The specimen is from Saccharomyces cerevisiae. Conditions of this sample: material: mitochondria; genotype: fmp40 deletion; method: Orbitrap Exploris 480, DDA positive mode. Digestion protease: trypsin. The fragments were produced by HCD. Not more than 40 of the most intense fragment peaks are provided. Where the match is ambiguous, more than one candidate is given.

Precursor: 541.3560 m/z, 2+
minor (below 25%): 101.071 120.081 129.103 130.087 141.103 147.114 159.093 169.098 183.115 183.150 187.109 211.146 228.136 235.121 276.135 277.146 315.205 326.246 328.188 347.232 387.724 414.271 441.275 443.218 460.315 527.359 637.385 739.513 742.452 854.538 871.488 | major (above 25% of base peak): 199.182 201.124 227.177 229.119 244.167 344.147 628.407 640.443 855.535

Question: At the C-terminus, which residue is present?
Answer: Lysine, symbol K.

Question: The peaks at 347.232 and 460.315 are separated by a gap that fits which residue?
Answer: The observed gap, 113.083, agrees with the residue mass of leucine or isoleucine (L/I), 113.084.

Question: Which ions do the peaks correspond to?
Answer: 147.114 is y1 +K; 347.232 is y3 +SL; 460.315 is y4 +L; 628.407 is y6 +PA; 742.452 is y7 +N; 855.535 is y8 +L; 227.177 is b2 +LL; 129.103 is y1-H2O; 130.087 is y1-NH3; 199.182 is a2

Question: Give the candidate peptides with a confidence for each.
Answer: LLLNPALSLK
Assignment confidence: 0.99

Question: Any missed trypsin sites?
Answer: It has none.

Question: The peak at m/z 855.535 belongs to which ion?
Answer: m/z 855.535 is labelled y8, which refers to the last 8 residues (LNPALSLK), charge 1+.

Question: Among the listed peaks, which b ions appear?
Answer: b2.

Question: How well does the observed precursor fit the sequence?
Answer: Error +6.2 ppm vs. calculated m/z 541.3526.